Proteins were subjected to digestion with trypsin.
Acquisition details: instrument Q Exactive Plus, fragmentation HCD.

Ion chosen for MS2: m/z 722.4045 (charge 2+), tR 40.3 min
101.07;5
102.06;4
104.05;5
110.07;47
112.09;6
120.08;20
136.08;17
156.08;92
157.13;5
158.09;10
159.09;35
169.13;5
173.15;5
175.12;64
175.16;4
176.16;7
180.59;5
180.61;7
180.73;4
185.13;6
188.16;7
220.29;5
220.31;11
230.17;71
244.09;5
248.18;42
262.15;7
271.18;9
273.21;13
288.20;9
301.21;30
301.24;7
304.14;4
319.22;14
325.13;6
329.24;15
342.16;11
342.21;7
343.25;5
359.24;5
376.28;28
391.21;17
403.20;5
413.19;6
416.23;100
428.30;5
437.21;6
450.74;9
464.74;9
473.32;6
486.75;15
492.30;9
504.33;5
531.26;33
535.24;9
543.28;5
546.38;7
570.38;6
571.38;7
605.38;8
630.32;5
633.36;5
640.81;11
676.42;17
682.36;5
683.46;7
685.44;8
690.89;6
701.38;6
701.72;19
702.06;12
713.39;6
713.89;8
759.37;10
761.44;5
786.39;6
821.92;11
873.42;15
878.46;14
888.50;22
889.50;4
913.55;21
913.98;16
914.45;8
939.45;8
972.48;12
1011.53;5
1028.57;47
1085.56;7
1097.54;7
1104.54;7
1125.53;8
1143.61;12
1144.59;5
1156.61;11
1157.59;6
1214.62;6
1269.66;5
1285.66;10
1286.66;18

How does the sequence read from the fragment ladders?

Precursor at m/z 722.4045 and 2+, hence neutral mass 1442.794 Da.

Here is the y series, read from the C-terminus and starting from water plus a proton (19.018):
y1 175.12: +156.10 = R
y2 288.20: +113.08 = L/I
y3 359.24: +71.04 = A
y? 685.44: +326.20 = a gap, left open
y? 913.55: +228.11 = a gap that may be D + L/I, or E + V, or M + P (this step gives no order)
y? 1028.57: +115.02 = D
y? 1143.61: +115.04 = a mass that would fit D
Difference between MH+ and the last y ion: 300.19 = A with the terminal +229.16

b series, N-terminal end first, starting from the mass of a proton (1.007):
b1 301.21: +300.20 = A with the terminal +229.16
b2 416.23: +115.02 = a mass that would fit D
b3 531.26: +115.03 = D
b4 630.32: +99.06 = V
b5 759.37: +129.05 = E
b6 873.42: +114.05 = N
b7 972.48: +99.06 = V
b8 1085.56: +113.08 = L/I
b9 1156.61: +71.05 = A
(MH+ - H2O) less the final b ion: 269.18 = a gap that may be L/I + R (this step gives no order)

Reading, N- to C-terminus: (tmt)-A(115.02 Da)DVENVLALR (unresolved stretches are given as masses). Mass does not tell L from I, so L stands for either.

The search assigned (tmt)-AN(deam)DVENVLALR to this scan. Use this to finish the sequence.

N(deam) accounts for the 115.02 gap (calc. 115.027).
Its calculated mass is 1442.793 Da, and the precursor gives 1442.794.

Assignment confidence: very high, 99%
Marked peaks: {"y1": 175.12, "y2": 288.20, "y3": 359.24, "y6": 685.44, "y8": 913.55, "y9": 1028.57, "y10": 1143.61, "b1": 301.21, "b2": 416.23, "b3": 531.26, "b4": 630.32, "b5": 759.37, "b6": 873.42, "b7": 972.48, "b8": 1085.56, "b9": 1156.61, "y1-17": 158.09, "y2-17": 271.18, "y3-17": 342.21, "y9-17": 1011.53, "a1": 273.21, "parent-18^2+": 713.39, "parent-17^2+": 713.89, "imm. E": 102.06, "imm. R-17": 112.09, "intact tag": 230.17}